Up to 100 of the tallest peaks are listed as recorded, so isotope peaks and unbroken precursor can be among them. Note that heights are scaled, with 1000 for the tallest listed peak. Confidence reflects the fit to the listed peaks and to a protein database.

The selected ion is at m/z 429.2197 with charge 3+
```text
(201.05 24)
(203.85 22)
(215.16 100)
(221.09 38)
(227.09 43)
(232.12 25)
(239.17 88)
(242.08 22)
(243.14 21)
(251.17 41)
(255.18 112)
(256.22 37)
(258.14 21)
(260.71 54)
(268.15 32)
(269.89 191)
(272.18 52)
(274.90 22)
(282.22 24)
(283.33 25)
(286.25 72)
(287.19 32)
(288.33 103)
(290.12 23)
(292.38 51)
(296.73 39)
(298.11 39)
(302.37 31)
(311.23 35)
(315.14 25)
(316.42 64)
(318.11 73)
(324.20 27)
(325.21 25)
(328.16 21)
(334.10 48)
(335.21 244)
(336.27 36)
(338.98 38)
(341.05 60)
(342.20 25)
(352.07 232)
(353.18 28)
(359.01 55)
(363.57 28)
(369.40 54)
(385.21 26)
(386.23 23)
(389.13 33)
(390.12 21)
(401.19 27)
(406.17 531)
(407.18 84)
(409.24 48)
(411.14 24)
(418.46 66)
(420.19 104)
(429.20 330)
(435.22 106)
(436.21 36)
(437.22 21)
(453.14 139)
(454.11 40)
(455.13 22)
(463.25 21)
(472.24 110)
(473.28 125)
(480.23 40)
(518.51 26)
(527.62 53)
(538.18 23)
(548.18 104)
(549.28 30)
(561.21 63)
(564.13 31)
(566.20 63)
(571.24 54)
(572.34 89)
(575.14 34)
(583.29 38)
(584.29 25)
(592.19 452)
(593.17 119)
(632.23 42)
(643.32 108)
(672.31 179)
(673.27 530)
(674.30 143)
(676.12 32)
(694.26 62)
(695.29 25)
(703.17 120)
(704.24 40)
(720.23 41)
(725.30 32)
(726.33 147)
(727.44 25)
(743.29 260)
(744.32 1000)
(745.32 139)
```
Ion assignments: 215.16: b2 | 335.21: y2 | 352.07: b3 | 353.18: b3 M+1 | 406.17: y3 | 407.18: y3 M+1 | 435.22: b4-18 | 436.21: b4-18 M+1 | 453.14: b4 | 454.11: b4 M+1 | 566.20: b5 | 592.19: y4 | 593.17: y4 M+1 | 694.26: b6 | 695.29: b6 M+1 | 720.23: y5
Plausible peptides:
- TIHTLQWAC[+57.0215]R - very strong
Precursor mass error: -1.9 ppm; Explained intensity: 27%; Protein's organism: Bacillus subtilis

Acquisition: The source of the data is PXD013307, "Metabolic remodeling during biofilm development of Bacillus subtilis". The sample derives from Bacillus subtilis subsp. subtilis NCIB 3610 = ATCC 6051 = DSM 10. Conditions of this sample: strain: NCIB 3610; material: pellicle biofilm cells; time: 32 h. Proteins were proteolysed with trypsin. Which fragmentation method? HCD. Fragment m/z values are accurate only to about 0.5.